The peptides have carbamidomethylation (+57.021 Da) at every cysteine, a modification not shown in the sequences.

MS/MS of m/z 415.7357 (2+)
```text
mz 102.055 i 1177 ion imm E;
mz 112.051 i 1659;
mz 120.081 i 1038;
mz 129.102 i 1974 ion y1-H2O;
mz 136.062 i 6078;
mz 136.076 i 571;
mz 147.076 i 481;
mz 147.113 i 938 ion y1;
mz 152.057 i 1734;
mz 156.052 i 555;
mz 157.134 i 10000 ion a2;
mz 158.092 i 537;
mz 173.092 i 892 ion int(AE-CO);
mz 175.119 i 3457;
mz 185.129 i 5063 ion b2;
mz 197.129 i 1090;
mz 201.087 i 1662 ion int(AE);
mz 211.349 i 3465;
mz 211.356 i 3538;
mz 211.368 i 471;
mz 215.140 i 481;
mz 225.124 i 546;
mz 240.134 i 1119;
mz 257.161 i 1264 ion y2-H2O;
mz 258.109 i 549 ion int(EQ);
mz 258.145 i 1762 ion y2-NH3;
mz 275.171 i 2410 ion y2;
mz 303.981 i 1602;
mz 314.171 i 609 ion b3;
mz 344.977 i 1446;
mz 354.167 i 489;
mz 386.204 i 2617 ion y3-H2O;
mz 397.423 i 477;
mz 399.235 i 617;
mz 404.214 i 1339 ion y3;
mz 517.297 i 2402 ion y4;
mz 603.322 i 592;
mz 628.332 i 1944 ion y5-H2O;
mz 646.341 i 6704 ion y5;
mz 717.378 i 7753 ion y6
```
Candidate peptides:
  LAELEQK, 99%
Theoretical neutral mass: 829.4545 Da
Mass error: +2.8 ppm
Share of listed intensity explained: 61%
Backbone bonds with an ion: 6 of 6
Measured neutral mass: 829.457 Da
Order not fixed by the main ion series: none

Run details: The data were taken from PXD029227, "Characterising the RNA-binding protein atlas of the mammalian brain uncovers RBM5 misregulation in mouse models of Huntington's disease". The biological source of the sample is Mus musculus. The sample: material: brain hemisphere dissociated cells; genotype: wild type (R6/2 littermate); treatment: not cross-linked; extract: oligo(dT) pull-down of RNA-bound peptides; method: Q Exactive HF, C18 nanoLC, DDA. Digest: trypsin. The fragments were produced by HCD.